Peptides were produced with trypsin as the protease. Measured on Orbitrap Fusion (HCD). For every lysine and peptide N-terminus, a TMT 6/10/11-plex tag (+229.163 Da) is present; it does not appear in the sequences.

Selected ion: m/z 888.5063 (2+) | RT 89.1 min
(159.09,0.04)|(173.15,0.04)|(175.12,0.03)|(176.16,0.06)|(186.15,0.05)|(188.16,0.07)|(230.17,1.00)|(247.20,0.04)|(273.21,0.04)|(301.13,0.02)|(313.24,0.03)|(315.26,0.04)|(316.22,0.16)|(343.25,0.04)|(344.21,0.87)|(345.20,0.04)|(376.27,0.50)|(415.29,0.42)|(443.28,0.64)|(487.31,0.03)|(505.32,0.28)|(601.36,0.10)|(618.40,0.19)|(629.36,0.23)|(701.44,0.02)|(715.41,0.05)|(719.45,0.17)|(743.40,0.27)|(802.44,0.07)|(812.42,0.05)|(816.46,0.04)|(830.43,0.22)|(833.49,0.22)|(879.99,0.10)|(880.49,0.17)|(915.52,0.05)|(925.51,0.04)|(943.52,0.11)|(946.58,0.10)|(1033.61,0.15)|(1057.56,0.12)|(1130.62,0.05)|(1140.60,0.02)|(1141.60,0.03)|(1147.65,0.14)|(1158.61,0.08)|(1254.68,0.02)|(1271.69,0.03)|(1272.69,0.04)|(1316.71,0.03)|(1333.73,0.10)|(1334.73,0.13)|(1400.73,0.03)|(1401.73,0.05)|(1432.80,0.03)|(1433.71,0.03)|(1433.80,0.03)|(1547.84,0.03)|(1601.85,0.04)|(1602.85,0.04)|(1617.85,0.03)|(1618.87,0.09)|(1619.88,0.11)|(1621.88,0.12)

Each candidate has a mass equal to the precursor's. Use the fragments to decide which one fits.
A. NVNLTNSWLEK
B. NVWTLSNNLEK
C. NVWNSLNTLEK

Which one? C, NVWNSLNTLEK. Tally of matched b and y ions: 10 for A, 12 for B and 20 for C.

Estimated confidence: 99%
Annotation:
y1	376.27
y2	505.32
y3	618.40
y4	719.45
y5	833.49
y6	946.58
y7	1033.61
y8	1147.65
y9	1333.73
y10	1432.80
b1	344.21
b2	443.28
b3	629.36
b4	743.40
b5	830.43
b6	943.52
b7	1057.56
b8	1158.61
b9	1271.69
b10	1400.73
y2-H2O	487.31
y4-H2O	701.44
y5-NH3	816.46
y8-NH3	1130.62
y9-NH3	1316.71
b5-H2O	812.42
b6-H2O	925.51
b8-H2O	1140.60
a1	316.22
a2	415.29
a3	601.36
a4	715.41
a5	802.44
a6	915.52
prec-NH3++	879.99
int. WN	301.13
imm W	159.09
intact tag	230.17
prec-NH3++ isotope	880.49
b8-H2O isotope	1141.60
b9 isotope	1272.69
y9 isotope	1334.73
b10 isotope	1401.73
y10 isotope	1433.80